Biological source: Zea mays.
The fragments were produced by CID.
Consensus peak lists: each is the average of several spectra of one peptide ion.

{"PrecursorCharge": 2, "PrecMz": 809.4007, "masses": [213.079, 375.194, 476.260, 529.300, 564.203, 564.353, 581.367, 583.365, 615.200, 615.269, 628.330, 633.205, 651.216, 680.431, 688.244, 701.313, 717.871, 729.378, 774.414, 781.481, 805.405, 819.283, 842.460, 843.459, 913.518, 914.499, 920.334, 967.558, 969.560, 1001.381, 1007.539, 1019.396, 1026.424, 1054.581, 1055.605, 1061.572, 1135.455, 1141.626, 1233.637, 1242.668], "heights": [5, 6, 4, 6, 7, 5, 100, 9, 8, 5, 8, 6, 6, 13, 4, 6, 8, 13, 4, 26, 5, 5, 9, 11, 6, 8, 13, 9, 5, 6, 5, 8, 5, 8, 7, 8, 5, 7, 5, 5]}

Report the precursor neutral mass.
The value is 1616.787 Da, the product of (m/z − 1.00728) and 2.

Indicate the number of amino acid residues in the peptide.
Number of residues: 14.

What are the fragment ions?
581.367 (y_5), 680.431 (y_6 +V), 781.481 (y_7 +T), 967.558 (y_8 +W), 1054.581 (y_9 +S), 1141.626 (y_10 +S), 1242.668 (y_11 +T), 651.216 (b_6), 564.353 (y_5-NH3), 633.205 (b_6-H2O), 819.283 (b_7-H2O), 920.334 (b_8-H2O), 1019.396 (b_9-H2O)

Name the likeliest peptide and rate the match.
1. DMETSSWTVPPLVR - 99%

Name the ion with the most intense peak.
Ion y_5 is the peak at m/z 581.367: the last 5 residues (PPLVR), charge 1+.

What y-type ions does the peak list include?
y5, y6, y7, y8, y9, y10 and y11.

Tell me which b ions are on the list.
b6.

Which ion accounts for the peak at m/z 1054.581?
m/z 1054.581: y_9, the last 9 residues (SWTVPPLVR), charge 1+.